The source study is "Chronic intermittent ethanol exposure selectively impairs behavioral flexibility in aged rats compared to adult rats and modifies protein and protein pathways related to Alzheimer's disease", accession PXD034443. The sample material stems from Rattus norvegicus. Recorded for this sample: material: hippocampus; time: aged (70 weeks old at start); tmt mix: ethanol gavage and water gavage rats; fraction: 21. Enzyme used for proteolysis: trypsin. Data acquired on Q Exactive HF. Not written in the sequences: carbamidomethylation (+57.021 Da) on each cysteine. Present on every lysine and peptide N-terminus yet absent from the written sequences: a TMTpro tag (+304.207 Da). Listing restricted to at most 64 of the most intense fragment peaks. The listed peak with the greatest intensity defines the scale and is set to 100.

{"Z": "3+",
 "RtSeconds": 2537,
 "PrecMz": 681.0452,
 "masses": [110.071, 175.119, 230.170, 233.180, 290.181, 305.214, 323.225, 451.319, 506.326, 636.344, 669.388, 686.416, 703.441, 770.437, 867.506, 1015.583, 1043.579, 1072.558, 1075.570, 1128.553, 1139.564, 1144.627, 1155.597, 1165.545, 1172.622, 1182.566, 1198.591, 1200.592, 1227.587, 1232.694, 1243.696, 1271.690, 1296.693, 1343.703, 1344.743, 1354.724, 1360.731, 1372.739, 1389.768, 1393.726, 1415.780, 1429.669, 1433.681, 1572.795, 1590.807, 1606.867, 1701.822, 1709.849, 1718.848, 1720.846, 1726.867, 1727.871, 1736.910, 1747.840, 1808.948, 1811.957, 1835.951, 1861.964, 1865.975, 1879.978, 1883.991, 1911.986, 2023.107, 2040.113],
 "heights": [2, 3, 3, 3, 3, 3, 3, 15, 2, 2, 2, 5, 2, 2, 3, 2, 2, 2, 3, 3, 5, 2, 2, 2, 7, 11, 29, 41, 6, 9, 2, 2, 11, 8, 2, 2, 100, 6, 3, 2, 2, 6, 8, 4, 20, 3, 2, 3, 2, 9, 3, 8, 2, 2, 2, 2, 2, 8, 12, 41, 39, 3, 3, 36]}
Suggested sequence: ELRPNEEVTW[+31.9898]K (40%)
Fragment matches: [(451.319, "y1"), (669.388, "y2"), (770.437, "y3"), (703.441, "b3"), (1043.579, "b6"), (1172.622, "b7"), (1271.690, "b8"), (636.344, "b8(2+)"), (1372.739, "b9"), (1590.807, "b10"), (686.416, "b3-NH3"), (1155.597, "b7-NH3"), (1354.724, "b9-H2O"), (1572.795, "b10-H2O"), (1015.583, "a6"), (1144.627, "a7"), (1243.696, "a8"), (1344.743, "a9"), (305.214, "intact tag")]